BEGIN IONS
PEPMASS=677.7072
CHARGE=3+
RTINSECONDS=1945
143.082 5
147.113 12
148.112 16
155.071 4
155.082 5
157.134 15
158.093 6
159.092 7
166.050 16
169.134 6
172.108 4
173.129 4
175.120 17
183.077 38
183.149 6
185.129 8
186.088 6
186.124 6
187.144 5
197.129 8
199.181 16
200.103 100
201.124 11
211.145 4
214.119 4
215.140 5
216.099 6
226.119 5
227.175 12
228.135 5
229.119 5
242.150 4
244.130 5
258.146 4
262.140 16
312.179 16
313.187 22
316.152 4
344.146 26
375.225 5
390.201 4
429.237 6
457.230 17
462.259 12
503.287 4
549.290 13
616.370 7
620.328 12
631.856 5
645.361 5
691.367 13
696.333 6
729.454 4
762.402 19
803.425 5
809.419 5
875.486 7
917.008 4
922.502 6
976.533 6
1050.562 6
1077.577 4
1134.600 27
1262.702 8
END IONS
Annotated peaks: 147.113: y1, 262.140: y2, 375.225: y3, 462.259: y4, 549.290: y5, 620.328: y6, 691.367: y7, 762.402: y8, 875.486: y9, 976.533: y10, 1077.577: y11, 1134.600: y12, 1262.702: y13, 631.856: y13^2, 803.425: y16^2, 200.103: b2, 313.187: b3, 244.130: y2-H2O, 429.237: y9-H2O^2, 183.077: b2-NH3, 172.108: a2, 143.082: internal-AA, 157.134: internal-LA-CO, 173.129: internal-SL-CO, 185.129: internal-LA, 186.124: internal-KG, 187.144: internal-TL-CO, 197.129: internal-TL-H2O, 199.181: internal-II-CO, 201.124: internal-SL, 214.119: internal-AAA, 215.140: internal-TL, 227.175: internal-II, 229.119: internal-ID, 242.150: internal-QI, 316.152: internal-SLD, 344.146: internal-IDD, 457.230: internal-IIDD
Proposed peptide: AQIIDDIKGTTLAAASSLDK
Est. probability: 99%
Other candidates: -
Chemical formula: C87H151N23O32
Monoisotopic mass: 2030.0895 Da
Error: +5.0 ppm
Explained intensity: 73%
Cleavages seen: 16 of 19
Protein's organism: Nitrospira moscoviensis
Termini: one end was not made by the enzyme

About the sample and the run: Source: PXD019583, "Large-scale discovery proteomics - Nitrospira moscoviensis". organism=Nitrospira moscoviensis. Sample details: strain: M-1; genome: NZ_CP011801.1; material: cells; medium: NOB mineral salts medium with nitrite; setting: membrane bioreactor, steady state; extract: membrane protein fraction (DDM solubilised). Enzyme used for proteolysis: trypsin. Tandem mass spectra were obtained on Q Exactive.